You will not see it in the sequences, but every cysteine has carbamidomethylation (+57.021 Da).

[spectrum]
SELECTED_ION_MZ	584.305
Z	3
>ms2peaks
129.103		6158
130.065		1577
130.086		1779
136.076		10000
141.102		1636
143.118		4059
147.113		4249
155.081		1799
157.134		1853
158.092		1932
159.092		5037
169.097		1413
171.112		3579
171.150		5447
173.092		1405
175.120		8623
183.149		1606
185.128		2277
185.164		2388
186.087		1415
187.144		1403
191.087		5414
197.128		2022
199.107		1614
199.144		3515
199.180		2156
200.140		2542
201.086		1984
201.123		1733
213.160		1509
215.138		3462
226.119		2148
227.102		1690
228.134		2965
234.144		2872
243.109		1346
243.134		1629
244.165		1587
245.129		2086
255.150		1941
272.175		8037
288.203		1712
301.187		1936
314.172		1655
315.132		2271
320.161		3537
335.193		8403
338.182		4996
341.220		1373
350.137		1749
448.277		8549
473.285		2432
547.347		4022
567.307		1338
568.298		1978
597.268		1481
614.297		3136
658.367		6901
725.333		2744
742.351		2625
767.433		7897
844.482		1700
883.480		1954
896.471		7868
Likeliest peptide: WIAENAGLEGYVITSK [0.99]
Modifications: none
Chemical formula: C80H123N19O25
Calculated mass: 1749.8938 Da
Matched intensity: 47%
Observed mass: 1749.893 Da
Peak assignments:
* 136.076 = imm Y
* 448.277 = y4
* 335.193 = y3
* 272.175 = a2
* 767.433 = y7
* 896.471 = y8
* 129.103 = y1-H2O
* 159.092 = imm W
* 147.113 = y1
* 547.347 = y5
* 320.161 = int(GYV)
* 614.297 = b5
* 234.144 = y2
* 725.333 = b7-NH3
* 742.351 = b7
* 315.132 = int(AEN)
* 130.086 = y1-NH3
* 350.137 = int(EGY)
* 314.172 = int(IAE)
* 597.268 = b5-NH3
* 243.109 = int(NAG)

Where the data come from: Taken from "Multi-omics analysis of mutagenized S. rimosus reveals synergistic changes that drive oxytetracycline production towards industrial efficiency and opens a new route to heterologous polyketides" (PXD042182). This one is from Streptomyces rimosus subsp. rimosus. Digest: trypsin. Tandem mass spectra were obtained on Q Exactive HF. Note that fragments of known charge are reported as if singly charged.